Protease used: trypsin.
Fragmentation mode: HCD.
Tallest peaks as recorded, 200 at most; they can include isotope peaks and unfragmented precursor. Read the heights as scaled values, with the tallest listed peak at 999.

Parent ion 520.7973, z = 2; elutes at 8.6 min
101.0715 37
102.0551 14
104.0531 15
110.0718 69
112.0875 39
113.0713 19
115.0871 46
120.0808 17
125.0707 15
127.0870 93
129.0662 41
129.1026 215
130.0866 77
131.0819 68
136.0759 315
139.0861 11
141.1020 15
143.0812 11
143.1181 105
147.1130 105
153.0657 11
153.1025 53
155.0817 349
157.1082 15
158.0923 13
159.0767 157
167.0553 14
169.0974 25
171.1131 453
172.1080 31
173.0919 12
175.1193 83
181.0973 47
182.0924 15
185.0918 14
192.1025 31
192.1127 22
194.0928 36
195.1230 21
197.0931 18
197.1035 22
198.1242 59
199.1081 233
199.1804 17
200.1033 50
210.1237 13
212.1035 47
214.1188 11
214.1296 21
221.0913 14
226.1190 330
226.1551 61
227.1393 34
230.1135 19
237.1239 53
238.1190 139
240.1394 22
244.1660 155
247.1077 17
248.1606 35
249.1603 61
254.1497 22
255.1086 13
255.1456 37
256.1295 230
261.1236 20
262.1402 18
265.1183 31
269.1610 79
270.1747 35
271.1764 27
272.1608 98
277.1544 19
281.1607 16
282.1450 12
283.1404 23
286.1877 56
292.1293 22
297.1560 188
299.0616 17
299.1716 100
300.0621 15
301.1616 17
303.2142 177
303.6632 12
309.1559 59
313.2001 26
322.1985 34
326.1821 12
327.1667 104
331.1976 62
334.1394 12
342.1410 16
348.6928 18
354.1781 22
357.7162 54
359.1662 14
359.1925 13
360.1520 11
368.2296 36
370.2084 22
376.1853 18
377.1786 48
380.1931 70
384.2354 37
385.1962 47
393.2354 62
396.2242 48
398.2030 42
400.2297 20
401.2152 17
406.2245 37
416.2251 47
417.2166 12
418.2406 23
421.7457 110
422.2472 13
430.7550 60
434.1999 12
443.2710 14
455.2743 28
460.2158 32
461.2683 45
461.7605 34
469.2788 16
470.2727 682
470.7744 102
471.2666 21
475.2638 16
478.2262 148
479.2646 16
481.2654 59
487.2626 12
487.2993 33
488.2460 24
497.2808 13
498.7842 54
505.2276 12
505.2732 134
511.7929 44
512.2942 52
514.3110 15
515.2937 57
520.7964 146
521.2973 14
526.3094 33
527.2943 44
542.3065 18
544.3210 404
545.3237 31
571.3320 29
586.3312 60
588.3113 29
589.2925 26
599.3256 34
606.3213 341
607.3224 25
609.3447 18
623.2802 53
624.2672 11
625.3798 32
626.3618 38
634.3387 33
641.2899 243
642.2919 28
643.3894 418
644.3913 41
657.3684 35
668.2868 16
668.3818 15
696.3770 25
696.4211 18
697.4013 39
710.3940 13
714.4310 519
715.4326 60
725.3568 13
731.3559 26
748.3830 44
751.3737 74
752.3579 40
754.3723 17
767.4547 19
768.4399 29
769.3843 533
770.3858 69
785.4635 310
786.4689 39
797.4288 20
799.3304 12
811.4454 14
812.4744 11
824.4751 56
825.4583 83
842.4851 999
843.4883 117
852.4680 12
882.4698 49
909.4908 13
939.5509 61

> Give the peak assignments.
y9 at 842.4851 | y10^2 at 470.2727 | y7 at 714.4310 | a2 at 171.1131 | y6 at 643.3894 | y5 at 544.3210 | internal-PG at 155.0817 | internal-PGA at 226.1190 | y8 at 785.4635 | b2 at 199.1081 | b3 at 256.1295 | y1-18 at 129.1026 | internal-PGAA at 297.1560 | y2 at 244.1660 | p^2 at 520.7964 | b3-18 at 238.1190 | y9+i at 843.4883 | y9^2 at 421.7457 | y1 at 147.1130 | b4 at 327.1667 | y10^2+i at 470.7744 | a4 at 299.1716 | internal-PG-28 at 127.0870 | y9-17 at 825.4583 | y1-17 at 130.0866 | b5-18 at 380.1931 | y8^2 at 393.2354 | y3 at 331.1976 | y2-18 at 226.1551 | y7+i at 715.4326 | b4-18 at 309.1559 | y9-18 at 824.4751 | y7^2 at 357.7162 | p-18^2+i at 512.2942 | internal-GAA at 200.1033 | internal-PGAAV at 396.2242 | b2-18 at 181.0973 | internal-AA-28 at 115.0871 | y10-18^2 at 461.2683 | p-18^2 at 511.7929 | y5-17 at 527.2943 | b5 at 398.2030 | internal-GA at 129.0662 | y6+i at 644.3913 | y7-17 at 697.4013 | Imm-R-17 at 112.0875 | y8+i at 786.4689 | y6-17 at 626.3618 | internal-AVGR at 384.2354 | internal-GA-28 at 101.0715 | y2-17 at 227.1393 | y10-17^2 at 461.7605 | y6^2 at 322.1985 | y4 at 487.2993 | y5-18 at 526.3094 | y6-18 at 625.3798 | y5+i at 545.3237 | y8-17 at 768.4399 | internal-VGR at 313.2001 | a5 at 370.2084 | internal-GR at 214.1296 | b9 at 797.4288 | internal-VGRS at 400.2297 | y8-18 at 767.4547 | y7-18 at 696.4211 | internal-GRS at 301.1616 | b6-18 at 479.2646 | internal-SP at 185.0918 | p^2+i at 521.2973 | b8 at 710.3940 | y9^2+i at 422.2472 | internal-AA at 143.0812

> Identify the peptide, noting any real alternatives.
TPGAAVGRSPK [very strong]

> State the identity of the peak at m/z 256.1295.
What appears at m/z 256.1295 is b3, namely the first 3 residues (TPG), charge 1+.